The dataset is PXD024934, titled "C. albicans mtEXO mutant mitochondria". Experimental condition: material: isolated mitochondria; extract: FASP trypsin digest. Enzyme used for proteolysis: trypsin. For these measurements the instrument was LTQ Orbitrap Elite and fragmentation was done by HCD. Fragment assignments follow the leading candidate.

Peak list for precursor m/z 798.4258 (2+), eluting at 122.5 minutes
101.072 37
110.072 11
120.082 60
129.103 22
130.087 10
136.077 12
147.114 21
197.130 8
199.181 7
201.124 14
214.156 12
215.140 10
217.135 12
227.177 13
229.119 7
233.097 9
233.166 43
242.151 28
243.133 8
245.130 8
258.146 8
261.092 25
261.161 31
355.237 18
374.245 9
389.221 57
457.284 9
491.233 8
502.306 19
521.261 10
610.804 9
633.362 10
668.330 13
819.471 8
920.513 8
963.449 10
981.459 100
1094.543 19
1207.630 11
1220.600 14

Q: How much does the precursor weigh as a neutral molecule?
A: The neutral mass is 1594.837 Da, from (m/z − 1.00728) × 2.

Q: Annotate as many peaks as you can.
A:
147.114	y1
521.261	y5
668.330	y6
981.459	y9
491.233	y9++
1094.543	y10
1207.630	y11
261.161	b2
389.221	b3
502.306	b4
129.103	y1-H2O
130.087	y1-NH3
258.146	y2-H2O
963.449	y9-H2O
233.166	a2
199.181	internal LL-CO
214.156	internal LQ-CO
227.177	internal LL
242.151	internal LQ
355.237	internal LQL
101.072	Imm-Q
120.082	Imm-F

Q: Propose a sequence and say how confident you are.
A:
1. FLQLLPSEFSGTEK (99%)

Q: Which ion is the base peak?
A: What appears at m/z 981.459 is y9, namely the last 9 residues (PSEFSGTEK), charge 1+.

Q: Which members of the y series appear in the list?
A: y1, y5, y6, y9, y10 and y11.